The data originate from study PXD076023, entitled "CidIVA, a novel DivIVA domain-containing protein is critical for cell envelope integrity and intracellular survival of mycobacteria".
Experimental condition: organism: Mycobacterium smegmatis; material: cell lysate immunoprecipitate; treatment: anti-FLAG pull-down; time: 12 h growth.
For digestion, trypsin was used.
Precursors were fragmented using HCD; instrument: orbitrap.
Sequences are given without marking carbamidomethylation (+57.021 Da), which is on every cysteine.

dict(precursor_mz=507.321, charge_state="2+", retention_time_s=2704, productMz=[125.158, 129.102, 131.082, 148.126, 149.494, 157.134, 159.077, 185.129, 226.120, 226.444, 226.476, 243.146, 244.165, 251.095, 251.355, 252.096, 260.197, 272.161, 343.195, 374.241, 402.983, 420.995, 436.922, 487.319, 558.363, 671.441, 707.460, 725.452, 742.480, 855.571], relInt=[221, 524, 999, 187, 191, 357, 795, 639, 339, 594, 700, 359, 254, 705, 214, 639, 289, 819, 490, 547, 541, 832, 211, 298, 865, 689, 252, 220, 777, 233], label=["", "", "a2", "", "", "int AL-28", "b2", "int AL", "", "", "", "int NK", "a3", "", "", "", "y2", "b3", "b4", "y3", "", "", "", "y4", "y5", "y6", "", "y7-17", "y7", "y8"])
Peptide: SALALALNKL
Posterior probability: 99%
Modified residues: none | Molecular formula: C46H84N12O13 | Calculated monoisotopic mass: 1012.6281 Da | Explained intensity: 58% | Cleavages seen: 7 of 9 | Measured neutral mass: 1012.627 Da | Stretches of unproven order: S1-A2, K9-L10